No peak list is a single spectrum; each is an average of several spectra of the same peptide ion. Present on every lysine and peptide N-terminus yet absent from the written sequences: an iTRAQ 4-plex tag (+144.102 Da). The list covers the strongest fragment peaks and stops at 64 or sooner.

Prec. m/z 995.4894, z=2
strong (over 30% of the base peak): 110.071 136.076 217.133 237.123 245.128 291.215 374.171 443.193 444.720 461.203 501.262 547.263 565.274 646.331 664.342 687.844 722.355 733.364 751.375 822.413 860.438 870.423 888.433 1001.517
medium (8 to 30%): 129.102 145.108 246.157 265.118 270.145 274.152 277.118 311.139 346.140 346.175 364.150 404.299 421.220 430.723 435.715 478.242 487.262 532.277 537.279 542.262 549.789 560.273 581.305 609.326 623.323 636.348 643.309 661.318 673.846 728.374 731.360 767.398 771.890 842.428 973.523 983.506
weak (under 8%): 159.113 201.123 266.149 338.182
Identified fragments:
274.152: b(1) +E
421.220: b(2) +F
478.242: b(3) +G
565.274: b(4) +S
664.342: b(5) +V
751.375: b(6) +S
888.433: b(7) +H
1001.517: b(8) +L
501.262: b(8)^2+
549.789: b(9)^2+ +P
623.323: b(10)^2+ +F
687.844: b(11)^2+ +E
731.360: b(12)^2+ +S
311.139: y(2)-H2O
547.263: b(4)-H2O
646.331: b(5)-H2O
733.364: b(6)-H2O
870.423: b(7)-H2O
983.506: b(8)-H2O
722.355: b(12)-H2O^2+
771.890: b(13)-H2O^2+
822.413: b(14)-H2O^2+
246.157: a(1)
537.279: a(4)
636.348: a(5)
860.438: a(7)
973.523: a(8)
201.123: internal VT
217.133: internal PF-CO
237.123: internal TY-CO
245.128: internal PF
265.118: internal TY
277.118: internal FE
338.182: internal SHL
346.140: internal FES-H2O
364.150: internal FES
374.171: internal PFE
461.203: internal PFES
487.262: internal LPFE
560.273: internal PFESV
661.318: internal PFESVT
110.071: imm. H
136.076: imm. Y
145.108: cleaved tag
Shortlist: {"EFGSVSHLPFESVTYF": 0.99}
Elemental formula: C92[13C]3H132N19[15N]O27 | Calculated monoisotopic mass: 1988.9642 Da | Matched intensity: 82% | Bonds covered: 12 of 15 | Residues the ladder does not order: V13-F16

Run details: The sample is from Plasmodium falciparum. Precursors were fragmented using HCD.